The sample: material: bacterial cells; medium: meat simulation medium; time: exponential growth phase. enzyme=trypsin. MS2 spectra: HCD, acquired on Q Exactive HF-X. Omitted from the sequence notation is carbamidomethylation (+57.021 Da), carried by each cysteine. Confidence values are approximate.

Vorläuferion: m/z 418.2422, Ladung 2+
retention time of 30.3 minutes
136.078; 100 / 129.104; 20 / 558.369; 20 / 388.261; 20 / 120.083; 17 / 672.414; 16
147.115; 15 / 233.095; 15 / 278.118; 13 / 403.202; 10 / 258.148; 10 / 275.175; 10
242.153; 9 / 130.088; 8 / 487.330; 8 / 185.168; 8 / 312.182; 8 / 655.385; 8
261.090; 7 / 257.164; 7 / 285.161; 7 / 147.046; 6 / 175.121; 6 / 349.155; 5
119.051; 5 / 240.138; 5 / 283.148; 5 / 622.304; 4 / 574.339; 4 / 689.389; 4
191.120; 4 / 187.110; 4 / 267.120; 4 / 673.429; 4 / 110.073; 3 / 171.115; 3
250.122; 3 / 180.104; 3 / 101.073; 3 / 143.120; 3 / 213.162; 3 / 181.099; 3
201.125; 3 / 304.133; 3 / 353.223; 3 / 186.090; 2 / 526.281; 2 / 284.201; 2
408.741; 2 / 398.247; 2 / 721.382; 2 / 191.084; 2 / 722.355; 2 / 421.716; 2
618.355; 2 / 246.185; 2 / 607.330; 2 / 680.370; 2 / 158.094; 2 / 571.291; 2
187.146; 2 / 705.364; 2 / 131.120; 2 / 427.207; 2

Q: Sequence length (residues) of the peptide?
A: The peptide has 7 residues.

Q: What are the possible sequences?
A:
  YNAVLQK - 99%

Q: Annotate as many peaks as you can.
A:
147.115,y1
275.175,y2
388.261,y3
487.330,y4
558.369,y5
672.414,y6
278.118,b2
349.155,b3
129.104,y1-H2O
130.088,y1-NH3
257.164,y2-H2O
258.148,y2-NH3
655.385,y6-NH3
261.090,b2-NH3
250.122,a2
143.120,internal-AV-CO
158.094,internal-NA-CO
171.115,internal-AV
185.168,internal-VL-CO
186.090,internal-NA
213.162,internal-VL
242.153,internal-LQ
284.201,internal-AVL
285.161,internal-NAV
398.247,internal-NAVL
101.073,imm. Q
136.078,imm. Y

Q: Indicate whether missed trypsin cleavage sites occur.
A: Missed cleavages: none.